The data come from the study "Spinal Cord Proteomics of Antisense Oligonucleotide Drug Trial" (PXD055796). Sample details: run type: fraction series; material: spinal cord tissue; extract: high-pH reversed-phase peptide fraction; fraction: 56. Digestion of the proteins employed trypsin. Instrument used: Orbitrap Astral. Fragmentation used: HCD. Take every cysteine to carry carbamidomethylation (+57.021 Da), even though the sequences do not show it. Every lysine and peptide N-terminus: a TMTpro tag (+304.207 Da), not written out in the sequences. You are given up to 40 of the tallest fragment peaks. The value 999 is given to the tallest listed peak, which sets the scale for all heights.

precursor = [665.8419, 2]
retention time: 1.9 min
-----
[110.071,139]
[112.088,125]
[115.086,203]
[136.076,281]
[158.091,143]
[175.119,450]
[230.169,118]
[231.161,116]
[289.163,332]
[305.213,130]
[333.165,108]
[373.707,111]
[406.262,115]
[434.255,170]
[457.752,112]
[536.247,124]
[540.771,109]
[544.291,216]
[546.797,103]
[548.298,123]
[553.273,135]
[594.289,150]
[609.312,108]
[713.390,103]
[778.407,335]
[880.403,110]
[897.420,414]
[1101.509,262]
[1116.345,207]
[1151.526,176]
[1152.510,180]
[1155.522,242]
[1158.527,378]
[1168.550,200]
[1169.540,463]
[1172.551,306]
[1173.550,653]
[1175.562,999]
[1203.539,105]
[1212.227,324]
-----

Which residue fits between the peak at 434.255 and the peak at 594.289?
gap=160.034; residue=cysteine (C) with carbamidomethylation; residue mass=160.031

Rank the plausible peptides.
ECAIYTNR
Assignment confidence: secure
Other possibilities: nothing close

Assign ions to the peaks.
112.088: immonium R-NH3, 136.076: immonium Y, 158.091: y1-NH3, 175.119: y1, 289.163: y2, 305.213: whole tag, 406.262: a1, 434.255: b1, 536.247: y4-NH3, 553.273: y4, 594.289: b2, 778.407: b4, 880.403: y7-NH3, 897.420: y7